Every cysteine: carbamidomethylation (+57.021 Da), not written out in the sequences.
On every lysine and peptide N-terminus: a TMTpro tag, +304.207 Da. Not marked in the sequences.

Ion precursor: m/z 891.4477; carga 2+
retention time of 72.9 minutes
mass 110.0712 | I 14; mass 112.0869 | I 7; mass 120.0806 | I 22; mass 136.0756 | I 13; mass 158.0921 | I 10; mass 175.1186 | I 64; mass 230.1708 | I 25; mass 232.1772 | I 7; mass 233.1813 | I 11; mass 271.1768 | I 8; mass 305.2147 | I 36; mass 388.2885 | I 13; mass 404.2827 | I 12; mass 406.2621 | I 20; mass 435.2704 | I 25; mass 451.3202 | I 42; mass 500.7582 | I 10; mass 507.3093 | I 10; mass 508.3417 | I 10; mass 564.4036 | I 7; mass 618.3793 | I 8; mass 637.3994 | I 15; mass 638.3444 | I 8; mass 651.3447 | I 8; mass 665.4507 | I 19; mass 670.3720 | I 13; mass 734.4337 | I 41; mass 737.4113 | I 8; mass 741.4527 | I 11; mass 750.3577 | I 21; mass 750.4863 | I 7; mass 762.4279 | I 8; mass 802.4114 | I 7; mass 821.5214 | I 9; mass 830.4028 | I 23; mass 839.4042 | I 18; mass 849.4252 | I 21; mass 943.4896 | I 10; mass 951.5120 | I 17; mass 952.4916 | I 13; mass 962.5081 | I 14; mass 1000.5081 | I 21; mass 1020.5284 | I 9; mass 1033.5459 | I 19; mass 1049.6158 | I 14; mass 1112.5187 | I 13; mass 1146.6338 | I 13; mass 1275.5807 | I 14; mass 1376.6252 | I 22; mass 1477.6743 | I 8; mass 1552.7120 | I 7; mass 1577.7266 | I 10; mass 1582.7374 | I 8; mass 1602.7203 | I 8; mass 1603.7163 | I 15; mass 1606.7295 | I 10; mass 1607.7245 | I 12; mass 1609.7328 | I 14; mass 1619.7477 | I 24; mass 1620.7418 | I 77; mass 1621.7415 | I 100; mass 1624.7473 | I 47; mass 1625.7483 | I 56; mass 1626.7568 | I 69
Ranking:
#1 TTYCLGMSEFLR [confident]
PTMs: only the fixed ones
Chemical formula: C72[13C]7H125N17[15N]2O23S2
Precursor error: -0.2 ppm
Bonds covered: 9 of 11
Protein: GPN-loop GTPase 2 (GPN2, Q9H9Y4)
Observed mass: 1780.881 Da
Peak assignments: 112.0869: immonium R-NH3, 120.0806: immonium F, 136.0756: immonium Y, 158.0921: y1-NH3+, 175.1186: y1+, 271.1768: y2-NH3+, 305.2147: whole tag, 406.2621: b1+, 435.2704: y3+, 507.3093: b2+, 651.3447: y5+, 670.3720: b3+, 802.4114: a4+, 830.4028: b4+, 839.4042: y7+, 943.4896: b5+, 952.4916: y8+, 1000.5081: b6+, 1112.5187: y9+, 1275.5807: y10+, 1376.6252: y11+

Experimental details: The sample is from Homo sapiens. Recorded for this sample: material: cells. Digested with trypsin. Spectra were acquired by HCD fragmentation.